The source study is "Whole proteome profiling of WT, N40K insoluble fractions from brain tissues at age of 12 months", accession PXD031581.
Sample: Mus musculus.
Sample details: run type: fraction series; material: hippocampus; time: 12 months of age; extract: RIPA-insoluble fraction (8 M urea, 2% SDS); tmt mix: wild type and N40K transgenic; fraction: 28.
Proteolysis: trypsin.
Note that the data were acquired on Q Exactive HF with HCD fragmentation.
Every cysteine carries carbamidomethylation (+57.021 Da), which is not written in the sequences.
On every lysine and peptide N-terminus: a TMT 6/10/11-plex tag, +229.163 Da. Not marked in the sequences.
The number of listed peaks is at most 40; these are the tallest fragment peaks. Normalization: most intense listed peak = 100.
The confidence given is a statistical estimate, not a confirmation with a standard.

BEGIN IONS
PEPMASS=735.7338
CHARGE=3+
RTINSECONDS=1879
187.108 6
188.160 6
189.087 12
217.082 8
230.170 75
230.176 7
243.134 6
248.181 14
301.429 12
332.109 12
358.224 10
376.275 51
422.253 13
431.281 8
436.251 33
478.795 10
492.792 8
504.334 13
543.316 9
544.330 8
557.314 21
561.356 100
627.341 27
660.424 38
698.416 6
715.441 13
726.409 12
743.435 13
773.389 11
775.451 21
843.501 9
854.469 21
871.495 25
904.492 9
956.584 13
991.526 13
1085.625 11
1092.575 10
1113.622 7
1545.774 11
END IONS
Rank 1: SRGNVQLETSEDVGQK
Estimated probability: 0.99
Alternatives: -
Mods: only the fixed ones
Molecular formula: C86[13C]8H159N25[15N]2O33
Theoretical neutral mass: 2204.1803 Da
Mass error: -0.3 ppm
Intensity explained: 84%
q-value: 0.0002
From protein: Inositol-trisphosphate 3-kinase A (Itpka, Q8R071)
Protein's organism: Mus musculus
Neutral mass: 2204.180 Da
Order not shown by the fragments: S1-V5
Assigned peaks:
y3 561.356
intact tag 230.170
y1 376.275
y4 660.424
b6++ 436.251
b4-NH3 627.341
b6 871.495
b8++ 557.314
y5 775.451
b6-NH3 854.469
y2 504.334
a5 715.441
y7 991.526
b5 743.435
int(SED) 332.109
b5-NH3 726.409
int(TS) 189.087
b12++ 773.389
a8 1085.625
b12 1545.774
y8 1092.575
a6 843.501
y6 904.492
y3-NH3 544.330
int(SE) 217.082
b7++ 492.792
b8 1113.622
int(LE) 243.134